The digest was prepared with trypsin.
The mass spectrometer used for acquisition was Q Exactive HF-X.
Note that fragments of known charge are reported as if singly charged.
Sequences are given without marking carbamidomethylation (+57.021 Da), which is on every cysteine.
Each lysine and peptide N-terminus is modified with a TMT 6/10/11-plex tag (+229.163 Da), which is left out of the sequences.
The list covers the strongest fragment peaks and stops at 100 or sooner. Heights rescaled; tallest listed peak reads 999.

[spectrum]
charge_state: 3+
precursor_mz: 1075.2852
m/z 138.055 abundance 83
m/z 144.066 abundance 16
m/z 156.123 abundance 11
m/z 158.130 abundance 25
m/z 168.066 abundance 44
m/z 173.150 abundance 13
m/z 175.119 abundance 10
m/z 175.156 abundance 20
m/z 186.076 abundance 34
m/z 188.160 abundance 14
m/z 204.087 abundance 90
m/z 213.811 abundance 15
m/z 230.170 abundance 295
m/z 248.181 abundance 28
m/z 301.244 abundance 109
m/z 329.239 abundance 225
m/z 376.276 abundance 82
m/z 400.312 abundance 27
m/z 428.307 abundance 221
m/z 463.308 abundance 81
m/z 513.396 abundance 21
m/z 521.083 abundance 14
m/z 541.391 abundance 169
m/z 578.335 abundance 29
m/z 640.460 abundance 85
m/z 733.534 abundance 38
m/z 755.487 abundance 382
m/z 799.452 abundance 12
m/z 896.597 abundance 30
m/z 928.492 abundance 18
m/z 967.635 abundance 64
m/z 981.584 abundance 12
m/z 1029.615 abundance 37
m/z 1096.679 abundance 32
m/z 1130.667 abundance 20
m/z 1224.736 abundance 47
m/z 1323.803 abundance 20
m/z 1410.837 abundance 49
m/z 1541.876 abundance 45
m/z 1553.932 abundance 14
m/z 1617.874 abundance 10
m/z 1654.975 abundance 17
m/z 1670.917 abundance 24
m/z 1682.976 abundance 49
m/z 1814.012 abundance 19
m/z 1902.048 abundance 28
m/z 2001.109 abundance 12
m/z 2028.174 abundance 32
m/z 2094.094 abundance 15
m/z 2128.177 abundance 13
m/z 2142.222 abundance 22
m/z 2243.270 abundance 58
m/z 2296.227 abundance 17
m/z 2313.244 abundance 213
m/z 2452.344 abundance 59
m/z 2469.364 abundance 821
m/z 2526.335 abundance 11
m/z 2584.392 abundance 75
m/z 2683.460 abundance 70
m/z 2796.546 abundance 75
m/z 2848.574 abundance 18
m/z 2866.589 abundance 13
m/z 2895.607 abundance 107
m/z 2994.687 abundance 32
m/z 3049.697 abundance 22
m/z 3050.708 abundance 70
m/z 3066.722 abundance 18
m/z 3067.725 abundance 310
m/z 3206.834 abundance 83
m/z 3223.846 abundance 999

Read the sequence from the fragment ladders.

The precursor ion at m/z 1075.2852 carries charge 3+, so its neutral mass is 3222.834 Da.

y ladder from the C-terminus, baseline water + proton = 19.018:
y1 376.276: +357.258 = K(+229.16)
y2 733.534: +357.258 = K(+229.16)
y3 896.597: +163.063 = Y
y4 967.635: +71.038 = A
y5 1096.679: +129.044 = E
y6 1224.736: +128.057 = Q
y7 1323.803: +99.067 = V
y8 1410.837: +87.034 = S
y9 1541.876: +131.039 = M
y10 1670.917: +129.041 = E
y11 2028.174: +357.257 = K(+229.16)
y12 2142.222: +114.048 = N
y13 2243.270: +101.048 = T
y15 2469.364: +226.094 = a gap (could be E + P, in either order)
y16 2584.392: +115.028 = D
y17 2683.460: +99.068 = V
y18 2796.546: +113.086 = L/I
y19 2895.607: +99.061 = V
Intact peptide (MH+) less the final y ion: 328.23 = V with the terminal +229.16

b series, N-terminal residue first, counted from a proton (1.007):
b1 329.239: +328.232 = V with the terminal +229.16
b2 428.307: +99.068 = V
b3 541.391: +113.084 = L/I
b4 640.460: +99.069 = V
b5 755.487: +115.027 = D
b7 981.584: +226.097 = a gap (could be E + P, in either order)
b ion 1553.932: +572.348 = a gap, left open
b ion 1682.976: +129.044 = E
b ion 1814.012: +131.036 = M
b ion 2128.177: +314.165 = a gap, left open
b ion 2848.574: +720.397 = a gap, left open
Last b ion to whole peptide (MH+, less water): 357.26 = K(+229.16)

Result: VVLVD<gap 226.097>TNKEMSVQEAYKK, incomplete where a mass is shown. Leu and Ile weigh the same, so both are written L.

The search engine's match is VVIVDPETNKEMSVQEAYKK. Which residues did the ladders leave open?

The gap of 226.097 is PE, calculated 226.095.
The whole peptide comes to 3222.835 Da, against 3222.834 measured.

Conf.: 99%
Annotated peaks: cleaved tag at 230.170, a1 at 301.244, b1 at 329.239, y1 at 376.276, a2 at 400.312, b2 at 428.307, a3 at 513.396, b3 at 541.391, b4 at 640.460, y2 at 733.534, b5 at 755.487, int(PETNK) at 799.452, y3 at 896.597, int(PETNKE) at 928.492, y4 at 967.635, b7 at 981.584, y5 at 1096.679, y6 at 1224.736, y7 at 1323.803, y8 at 1410.837, y9 at 1541.876, b10 at 1553.932, a11 at 1654.975, y10 at 1670.917, b11 at 1682.976, b12 at 1814.012, y11 at 2028.174, b15 at 2128.177, y12 at 2142.222, y13 at 2243.270, y15-NH3 at 2452.344, y15 at 2469.364, y16 at 2584.392, y17 at 2683.460, y18 at 2796.546, b19 at 2848.574, y19 at 2895.607, parent at 3223.846